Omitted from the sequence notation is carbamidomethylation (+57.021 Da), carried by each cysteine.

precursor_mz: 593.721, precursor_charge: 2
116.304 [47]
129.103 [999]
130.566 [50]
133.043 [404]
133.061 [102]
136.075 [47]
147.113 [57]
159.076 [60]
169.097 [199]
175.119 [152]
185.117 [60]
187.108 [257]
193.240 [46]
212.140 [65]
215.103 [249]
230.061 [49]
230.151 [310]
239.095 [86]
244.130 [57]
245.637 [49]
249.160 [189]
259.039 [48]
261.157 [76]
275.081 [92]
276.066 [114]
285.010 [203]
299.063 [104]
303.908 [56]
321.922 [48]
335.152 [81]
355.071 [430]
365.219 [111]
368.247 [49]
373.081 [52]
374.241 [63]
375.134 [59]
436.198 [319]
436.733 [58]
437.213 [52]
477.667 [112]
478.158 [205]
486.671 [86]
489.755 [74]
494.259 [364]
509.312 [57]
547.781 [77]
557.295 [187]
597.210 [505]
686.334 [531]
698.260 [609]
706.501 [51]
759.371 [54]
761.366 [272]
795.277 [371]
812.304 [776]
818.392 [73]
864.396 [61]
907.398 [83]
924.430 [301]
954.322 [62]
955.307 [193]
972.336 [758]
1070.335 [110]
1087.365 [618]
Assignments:
m/z 175.119: y1
m/z 335.152: y2
m/z 436.198: y3
m/z 812.304: y6
m/z 972.336: y7
m/z 486.671: y7^2+
m/z 1087.365: y8
m/z 215.103: b2
m/z 375.134: b3
m/z 795.277: y6-NH3
m/z 954.322: y7-H2O
m/z 955.307: y7-NH3
m/z 477.667: y7-H2O^2+
m/z 478.158: y7-NH3^2+
m/z 1070.335: y8-NH3
m/z 187.108: a2
m/z 133.043: imm. C(cam)
Candidate sequences:
- VDCN[+0.9840]TCTCR (99%)
Mods: deamidation on N4; Molecular formula: C42H71N15O19S3; Backbone bonds with an ion: 6 of 8; Protein's organism: Homo sapiens

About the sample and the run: Sample source (organism): Homo sapiens. Enzyme: trypsin. Fragmented using HCD.